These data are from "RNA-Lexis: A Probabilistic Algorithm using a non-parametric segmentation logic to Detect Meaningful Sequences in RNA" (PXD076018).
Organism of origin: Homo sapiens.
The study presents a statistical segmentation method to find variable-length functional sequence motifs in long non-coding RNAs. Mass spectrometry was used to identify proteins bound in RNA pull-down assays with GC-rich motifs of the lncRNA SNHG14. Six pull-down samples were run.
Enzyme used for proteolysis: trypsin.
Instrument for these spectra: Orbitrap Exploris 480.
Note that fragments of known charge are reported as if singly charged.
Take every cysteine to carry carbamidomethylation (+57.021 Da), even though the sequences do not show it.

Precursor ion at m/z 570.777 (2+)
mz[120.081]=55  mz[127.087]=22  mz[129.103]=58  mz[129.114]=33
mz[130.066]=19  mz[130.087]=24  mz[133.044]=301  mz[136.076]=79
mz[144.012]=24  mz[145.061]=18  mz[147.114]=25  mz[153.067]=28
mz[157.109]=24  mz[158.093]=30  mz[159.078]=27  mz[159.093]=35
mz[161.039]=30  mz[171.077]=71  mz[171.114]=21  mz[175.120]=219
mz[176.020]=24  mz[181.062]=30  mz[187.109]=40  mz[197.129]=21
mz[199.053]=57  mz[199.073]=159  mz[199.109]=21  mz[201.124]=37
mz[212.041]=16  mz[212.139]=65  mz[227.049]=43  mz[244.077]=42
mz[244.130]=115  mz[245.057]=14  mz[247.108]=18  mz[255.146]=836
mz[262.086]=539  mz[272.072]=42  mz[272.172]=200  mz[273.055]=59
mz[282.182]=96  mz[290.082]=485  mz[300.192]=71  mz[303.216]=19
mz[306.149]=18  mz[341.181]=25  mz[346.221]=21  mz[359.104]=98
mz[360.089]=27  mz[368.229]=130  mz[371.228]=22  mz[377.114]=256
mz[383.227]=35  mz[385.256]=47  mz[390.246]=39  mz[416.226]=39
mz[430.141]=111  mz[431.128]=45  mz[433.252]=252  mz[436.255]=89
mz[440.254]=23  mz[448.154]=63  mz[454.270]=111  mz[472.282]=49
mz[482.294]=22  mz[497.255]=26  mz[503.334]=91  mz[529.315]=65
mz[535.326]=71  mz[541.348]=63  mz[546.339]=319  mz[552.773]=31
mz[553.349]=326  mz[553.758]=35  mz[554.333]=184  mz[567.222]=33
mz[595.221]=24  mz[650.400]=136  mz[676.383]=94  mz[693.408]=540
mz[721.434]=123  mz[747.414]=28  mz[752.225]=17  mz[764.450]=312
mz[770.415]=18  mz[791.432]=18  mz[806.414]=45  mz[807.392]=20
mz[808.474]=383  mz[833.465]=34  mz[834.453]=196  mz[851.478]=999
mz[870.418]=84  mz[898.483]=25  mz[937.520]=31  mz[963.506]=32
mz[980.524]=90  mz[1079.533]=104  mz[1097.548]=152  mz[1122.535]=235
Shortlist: {"CESAFLSK[Carbamyl]R": "90%"}
Mods: carbamylation on K8 | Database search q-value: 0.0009 | Source protein: Large ribosomal subunit protein eL24 (RPL24, P83731) | Protein positions: 36-44 | Taxon: Homo sapiens | Observed mass: 1139.539 Da | Residues whose order the peaks leave open: none
Peak annotations: 120.081 -> F immonium; 129.114 -> R immonium; 133.044 -> a1; 157.109 -> y1-H2O; 158.093 -> y1-NH3; 159.078 -> SA internal; 175.120 -> y1; 201.124 -> LS internal; 262.086 -> a2; 272.072 -> b2-H2O; 290.082 -> b2; 306.149 -> SAF internal; 346.221 -> y2; 359.104 -> b3-H2O; 377.114 -> b3; 416.226 -> y3-NH3; 430.141 -> b4-H2O; 433.252 -> y3; 448.154 -> b4; 529.315 -> y4-NH3; 546.339 -> y4; 567.222 -> a5; 595.221 -> b5; 676.383 -> y5-NH3; 693.408 -> y5; 747.414 -> y6-NH3; 764.450 -> y6; 833.465 -> y7-H2O; 834.453 -> y7-NH3; 851.478 -> y7; 980.524 -> y8